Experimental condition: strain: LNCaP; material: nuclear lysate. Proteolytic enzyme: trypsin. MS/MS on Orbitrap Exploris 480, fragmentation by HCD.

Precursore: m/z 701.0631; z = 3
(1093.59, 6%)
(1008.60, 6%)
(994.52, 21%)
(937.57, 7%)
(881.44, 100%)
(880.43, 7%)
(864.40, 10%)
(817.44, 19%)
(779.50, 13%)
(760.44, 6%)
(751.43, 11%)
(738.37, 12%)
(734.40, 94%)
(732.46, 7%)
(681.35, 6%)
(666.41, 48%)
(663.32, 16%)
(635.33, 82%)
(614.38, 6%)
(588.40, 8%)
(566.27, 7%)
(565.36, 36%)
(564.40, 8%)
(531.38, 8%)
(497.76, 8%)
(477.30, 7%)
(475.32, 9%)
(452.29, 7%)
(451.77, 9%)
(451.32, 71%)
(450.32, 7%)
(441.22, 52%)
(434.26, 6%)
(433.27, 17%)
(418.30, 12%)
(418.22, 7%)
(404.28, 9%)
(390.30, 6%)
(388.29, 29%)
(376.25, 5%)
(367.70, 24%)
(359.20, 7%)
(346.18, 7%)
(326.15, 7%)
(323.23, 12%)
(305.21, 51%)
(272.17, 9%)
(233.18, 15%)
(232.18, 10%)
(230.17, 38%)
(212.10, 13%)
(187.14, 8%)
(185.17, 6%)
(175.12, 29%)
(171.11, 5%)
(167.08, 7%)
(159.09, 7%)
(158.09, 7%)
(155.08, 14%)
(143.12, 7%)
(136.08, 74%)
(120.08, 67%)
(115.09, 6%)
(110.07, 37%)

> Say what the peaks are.
- 451.32: y1 +K[TMTpro]
- 565.36: y2 +N
- 666.41: y3 +T
- 779.50: y4 +L
- 937.57: y6 +GT
- 1008.60: y7 +A
- 433.27: b1 +[TMTpro]-Q
- 635.33: b3 +SD
- 734.40: b4 +V
- 881.44: b5 +M[Oxidation]
- 994.52: b6 +I
- 1093.59: b7 +V
- 817.44: b5-CH4SO
- 143.12: internal-VA-CO
- 171.11: internal-VA
- 305.21: tag ion

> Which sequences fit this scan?
[TMTpro]-QSDVM[Oxidation]IVAGTLTNK[TMTpro]
Reliability: 0.99

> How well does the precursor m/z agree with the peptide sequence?
The deviation from the calculated m/z of 701.0655 is -3.4 ppm.

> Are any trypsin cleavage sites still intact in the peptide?
No.

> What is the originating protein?
NADH dehydrogenase [ubiquinone] iron-sulfur protein 7, mitochondrial (NDUFS7, O75251), residues 116 to 129.